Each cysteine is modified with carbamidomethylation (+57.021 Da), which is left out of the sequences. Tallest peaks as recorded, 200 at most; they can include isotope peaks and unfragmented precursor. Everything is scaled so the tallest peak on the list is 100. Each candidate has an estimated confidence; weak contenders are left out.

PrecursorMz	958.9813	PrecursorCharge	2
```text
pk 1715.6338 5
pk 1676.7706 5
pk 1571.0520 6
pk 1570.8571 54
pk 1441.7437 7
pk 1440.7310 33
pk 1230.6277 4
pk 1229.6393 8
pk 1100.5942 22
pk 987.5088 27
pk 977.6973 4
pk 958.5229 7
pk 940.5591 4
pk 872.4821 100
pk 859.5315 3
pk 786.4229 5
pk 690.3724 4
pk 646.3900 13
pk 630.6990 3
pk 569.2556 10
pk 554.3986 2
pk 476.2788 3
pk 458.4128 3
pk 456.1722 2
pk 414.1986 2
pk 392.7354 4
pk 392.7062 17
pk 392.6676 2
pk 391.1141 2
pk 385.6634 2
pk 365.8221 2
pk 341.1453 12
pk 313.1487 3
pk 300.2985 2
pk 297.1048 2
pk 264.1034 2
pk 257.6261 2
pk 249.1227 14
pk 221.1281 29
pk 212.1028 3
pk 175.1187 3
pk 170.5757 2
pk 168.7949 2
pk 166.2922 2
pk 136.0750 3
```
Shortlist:
1. TFLDPNEIDPEGLTSLR | 99%
Calculated monoisotopic mass: 1915.9527 Da
Precursor mass error: -2.4 ppm
Share of listed intensity explained: 64%
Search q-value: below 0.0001
Source protein: Prolyl endopeptidase (W8GKU3)
Precursor neutral mass: 1915.948 Da
Ions assigned:
mz,ion
872.4821,y8
1440.7310,y13
221.1281,a2
987.5088,y9
1100.5942,y10
249.1227,b2
646.3900,y6
341.1453,PNE internal
569.2556,PNEID internal
1229.6393,y11
1441.7437,y13 M+1
175.1187,y1
476.2788,y4
212.1028,PN internal
456.1722,DPNE internal

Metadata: The sample analysed here came from Schistosoma mansoni. Reanalysis of shotgun proteomics data from dissected esophageal fragments of adult Schistosoma mansoni worms, aimed at characterising esophageal gland proteins (such as MEG proteins) as potential vaccine antigens. The original design compared esophageal fragments with the posterior male body as a reference proteome. The sample: material: esophageal fragment of adult worm; time: adult, 45 days after mouse infection. Enzymatic digestion was performed using trypsin. Instrument of acquisition: Q Exactive HF.